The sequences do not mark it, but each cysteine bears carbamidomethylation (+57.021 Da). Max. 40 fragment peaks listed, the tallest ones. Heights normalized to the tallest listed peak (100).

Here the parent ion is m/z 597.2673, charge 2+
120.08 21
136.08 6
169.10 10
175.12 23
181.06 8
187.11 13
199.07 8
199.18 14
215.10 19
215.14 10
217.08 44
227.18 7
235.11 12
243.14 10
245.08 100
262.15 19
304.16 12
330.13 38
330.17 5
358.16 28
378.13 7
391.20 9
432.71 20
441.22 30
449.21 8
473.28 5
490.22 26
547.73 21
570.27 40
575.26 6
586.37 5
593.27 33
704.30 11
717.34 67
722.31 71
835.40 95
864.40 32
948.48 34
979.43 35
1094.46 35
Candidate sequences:
- VDDFFEHER (99%)
Chemical formula: C53H72N14O18
Measured neutral mass: 1192.520 Da
Peak identities: y_1 175.12, y_2 304.16, y_3 441.22, y_4 570.27, y_5 717.34, y_6 864.40, y_6++ 432.71, y_7 979.43, y_7++ 490.22, y_8 1094.46, y_8++ 547.73, b_2 215.10, b_3 330.13, a_2 187.11, int(DDF) 378.13, imm F 120.08

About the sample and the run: Sample origin: Homo sapiens. Peptide fragmentation: HCD.